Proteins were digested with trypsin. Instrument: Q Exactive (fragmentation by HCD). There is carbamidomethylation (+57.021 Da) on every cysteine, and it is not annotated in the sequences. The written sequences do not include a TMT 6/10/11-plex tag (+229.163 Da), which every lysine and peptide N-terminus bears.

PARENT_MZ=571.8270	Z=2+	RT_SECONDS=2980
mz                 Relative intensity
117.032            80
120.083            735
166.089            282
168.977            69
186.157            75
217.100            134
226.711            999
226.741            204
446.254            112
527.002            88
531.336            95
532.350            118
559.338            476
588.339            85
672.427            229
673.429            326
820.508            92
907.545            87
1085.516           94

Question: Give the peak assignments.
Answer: 166.089: y1; 446.254: b2; 559.338: b3; 672.427: b4; 531.336: a3; 120.083: imm F

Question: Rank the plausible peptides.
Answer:
#1 ESLIFSAF, secure, 99%

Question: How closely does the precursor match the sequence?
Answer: The deviation from the calculated m/z of 571.8184 is +15.1 ppm.